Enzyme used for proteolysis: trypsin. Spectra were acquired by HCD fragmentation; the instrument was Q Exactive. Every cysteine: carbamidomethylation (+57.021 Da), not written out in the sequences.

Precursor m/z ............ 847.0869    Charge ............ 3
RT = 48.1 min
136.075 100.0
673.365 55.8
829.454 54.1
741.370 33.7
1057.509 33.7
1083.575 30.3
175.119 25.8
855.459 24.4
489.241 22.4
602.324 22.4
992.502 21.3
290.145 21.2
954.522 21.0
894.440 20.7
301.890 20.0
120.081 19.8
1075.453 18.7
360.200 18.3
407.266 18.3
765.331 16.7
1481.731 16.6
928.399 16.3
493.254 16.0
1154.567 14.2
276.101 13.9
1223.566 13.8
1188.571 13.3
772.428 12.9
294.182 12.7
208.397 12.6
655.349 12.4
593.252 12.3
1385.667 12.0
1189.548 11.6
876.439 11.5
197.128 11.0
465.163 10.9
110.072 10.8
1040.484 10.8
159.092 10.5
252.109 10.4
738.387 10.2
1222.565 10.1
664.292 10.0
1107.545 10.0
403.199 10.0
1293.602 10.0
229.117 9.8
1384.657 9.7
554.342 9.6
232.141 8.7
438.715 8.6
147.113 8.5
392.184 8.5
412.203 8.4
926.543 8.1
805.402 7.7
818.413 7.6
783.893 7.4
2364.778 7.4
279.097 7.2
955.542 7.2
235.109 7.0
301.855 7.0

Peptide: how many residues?
It contains 23 residues.

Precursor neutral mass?
By the relation M = (m/z − 1.00728) × 3, M is 2538.239 Da.

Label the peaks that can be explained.
175.119 is y1 +R, 232.141 is y2 +G, 360.200 is y3 +Q, 489.241 is y4 +E, 1222.565 is y11, 1293.602 is y12 +A, 992.502 is y18^2, 655.349 is b6, 855.459 is b8 +TV, 954.522 is b9 +V, 1083.575 is b10 +E, 1154.567 is b21^2, 738.387 is b7-H2O, 926.543 is a9, 392.184 is internal VEY, 465.163 is internal EDYG, 136.075 is imm. Y, 1223.566 is y11+i

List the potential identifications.
LRDNGVTVVEYAEDYGVAVEQGR [very high, 98%]

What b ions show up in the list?
b6, b8, b9, b10 and b21.

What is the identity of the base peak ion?
At m/z 136.075: imm. Y, corresponding to the immonium ion of tyrosine.

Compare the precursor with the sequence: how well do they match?
m/z (calc) = 847.0856; error = +1.5 ppm.